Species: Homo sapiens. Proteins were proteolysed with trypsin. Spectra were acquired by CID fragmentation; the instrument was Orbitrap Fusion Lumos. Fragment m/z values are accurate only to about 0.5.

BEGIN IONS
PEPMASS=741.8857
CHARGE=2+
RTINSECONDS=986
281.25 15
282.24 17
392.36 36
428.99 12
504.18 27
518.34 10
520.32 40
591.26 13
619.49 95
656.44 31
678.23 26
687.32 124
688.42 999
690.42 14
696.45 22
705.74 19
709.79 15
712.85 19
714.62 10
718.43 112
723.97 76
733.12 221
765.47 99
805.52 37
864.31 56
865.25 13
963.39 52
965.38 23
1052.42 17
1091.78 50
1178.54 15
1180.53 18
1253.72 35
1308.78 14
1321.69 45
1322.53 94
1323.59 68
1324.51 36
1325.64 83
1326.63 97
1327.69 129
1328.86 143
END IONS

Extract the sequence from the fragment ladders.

A precursor at m/z 741.8857 with charge 2+ means a neutral mass of 1481.757 Da.

Reading the y ions from the C-terminus, with water plus a proton (19.018) as the start:
y(n) 518.34: +499.32 = residues not identified by this step
y(n) 678.23: +159.89 = C(+57.02)
y(n) 765.47: +87.24 = S
y(n) 864.31: +98.84 = V
y(n) 963.39: +99.08 = V
y(n) 1091.78: +128.39 = Q
Remaining mass between the last y ion and MH+: 390.98 = S with the terminal +304.21

b ions: N-terminus first, starting mass one proton (1.007):
b1 392.36: +391.35 = S with the terminal +304.21
b2 520.32: +127.96 = Q
b3 619.49: +99.17 = V
b4 718.43: +98.94 = V
b5 805.52: +87.09 = S
b6 965.38: +159.86 = C(+57.02)
b(n) 1308.78: +343.40 = residues not identified by this step
From the final b ion to the full peptide (MH+, water subtracted): 155.97 = R

Together the steps give [+304.2071]-SQVVSC[+57.0215][343.40 Da]R, with each open stretch written as its mass.

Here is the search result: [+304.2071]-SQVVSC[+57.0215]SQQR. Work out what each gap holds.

- SQQ: calculated 343.149, observed 343.40
Calculated mass 1481.758 Da; observed 1481.757 Da.

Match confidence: secure, 99%
What each peak is: 392.36 = b1 | 518.34 = y4 | 520.32 = b2 | 619.49 = b3 | 678.23 = y5 | 718.43 = b4 | 733.12 = precursor-H2O^2 | 765.47 = y6 | 805.52 = b5 | 864.31 = y7 | 865.25 = y7 M+1 | 963.39 = y8 | 965.38 = b6 | 1091.78 = y9 | 1308.78 = b9